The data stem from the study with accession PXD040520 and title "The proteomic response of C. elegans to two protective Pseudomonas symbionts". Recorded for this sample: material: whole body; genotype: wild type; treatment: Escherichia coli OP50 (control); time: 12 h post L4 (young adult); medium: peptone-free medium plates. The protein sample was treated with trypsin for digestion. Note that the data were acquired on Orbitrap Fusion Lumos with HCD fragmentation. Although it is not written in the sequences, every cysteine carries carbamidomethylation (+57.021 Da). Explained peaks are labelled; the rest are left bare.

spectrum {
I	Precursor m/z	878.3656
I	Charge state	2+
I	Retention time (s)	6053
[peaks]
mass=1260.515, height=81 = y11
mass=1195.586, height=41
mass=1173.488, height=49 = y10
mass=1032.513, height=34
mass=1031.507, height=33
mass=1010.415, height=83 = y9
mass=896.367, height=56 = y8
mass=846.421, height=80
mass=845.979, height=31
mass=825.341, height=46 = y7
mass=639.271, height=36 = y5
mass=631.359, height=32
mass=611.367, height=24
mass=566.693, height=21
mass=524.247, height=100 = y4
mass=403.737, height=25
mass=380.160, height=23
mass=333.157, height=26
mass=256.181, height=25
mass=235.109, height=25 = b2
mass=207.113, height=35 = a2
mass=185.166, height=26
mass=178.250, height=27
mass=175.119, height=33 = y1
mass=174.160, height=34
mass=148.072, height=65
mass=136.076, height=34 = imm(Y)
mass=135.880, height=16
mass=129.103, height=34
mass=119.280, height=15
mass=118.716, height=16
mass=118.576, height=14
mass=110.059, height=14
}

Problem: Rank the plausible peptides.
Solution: {"AYGGFSYNAGEN[Deamidated]SFDR": "99%"}

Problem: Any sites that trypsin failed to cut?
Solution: It has none.

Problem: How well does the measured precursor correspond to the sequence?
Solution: By calculation the m/z is 878.3659, which means an error of -0.3 ppm.

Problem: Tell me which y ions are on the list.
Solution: y1, y4, y5, y7, y8, y9, y10 and y11.